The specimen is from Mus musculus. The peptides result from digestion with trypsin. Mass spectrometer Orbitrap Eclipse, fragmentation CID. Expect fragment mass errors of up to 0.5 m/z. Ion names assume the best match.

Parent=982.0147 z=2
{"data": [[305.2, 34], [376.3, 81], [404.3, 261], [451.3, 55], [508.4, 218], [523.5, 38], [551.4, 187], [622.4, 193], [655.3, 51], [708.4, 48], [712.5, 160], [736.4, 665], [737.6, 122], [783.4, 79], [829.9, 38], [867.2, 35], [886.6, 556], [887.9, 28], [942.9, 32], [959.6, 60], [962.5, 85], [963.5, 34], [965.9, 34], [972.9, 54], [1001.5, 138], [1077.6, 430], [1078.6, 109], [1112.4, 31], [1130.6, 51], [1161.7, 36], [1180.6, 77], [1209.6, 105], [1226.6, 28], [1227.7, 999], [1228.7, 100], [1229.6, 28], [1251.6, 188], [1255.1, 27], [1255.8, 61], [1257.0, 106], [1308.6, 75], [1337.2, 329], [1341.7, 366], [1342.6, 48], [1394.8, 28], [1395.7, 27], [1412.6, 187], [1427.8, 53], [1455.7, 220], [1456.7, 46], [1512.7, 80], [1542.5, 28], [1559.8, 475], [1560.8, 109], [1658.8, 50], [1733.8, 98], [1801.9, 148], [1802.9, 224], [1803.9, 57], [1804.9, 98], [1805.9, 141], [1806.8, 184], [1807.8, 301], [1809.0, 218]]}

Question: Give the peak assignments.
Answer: 451.3 [y1] | 508.4 [y2] | 655.3 [y3] | 712.5 [y4] | 783.4 [y5] | 886.6 [y6] | 1001.5 [y7] | 1130.6 [y8] | 1227.7 [y9] | 1341.7 [y10] | 1412.6 [y11] | 1559.8 [y12] | 404.3 [b1] | 551.4 [b2] | 622.4 [b3] | 736.4 [b4] | 962.5 [b6] | 1077.6 [b7] | 1180.6 [b8] | 1251.6 [b9] | 1308.6 [b10] | 1455.7 [b11] | 1512.7 [b12] | 1209.6 [y9-H2O] | 1394.8 [y11-H2O] | 376.3 [a1] | 523.5 [a2] | 708.4 [a4] | 1427.8 [a11] | 972.9 [precursor-H2O^2+] | 737.6 [b4 13C] | 963.5 [b6 13C] | 1078.6 [b7 13C] | 1228.7 [y9 13C] | 1342.6 [y10 13C] | 1456.7 [b11 13C] | 1560.8 [y12 13C]

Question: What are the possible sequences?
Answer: (+304.21)-VFANPEDCAGFGK(+304.21) (99%)

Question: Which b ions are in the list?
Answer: b1, b2, b3, b4, b6, b7, b8, b9, b10, b11 and b12.

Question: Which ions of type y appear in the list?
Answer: y1, y2, y3, y4, y5, y6, y7, y8, y9, y10, y11 and y12.

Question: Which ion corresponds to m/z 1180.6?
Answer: m/z 1180.6, ion b8, the first 8 residues (VFANPEDC), charge 1+.

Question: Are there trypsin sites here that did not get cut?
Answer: None present.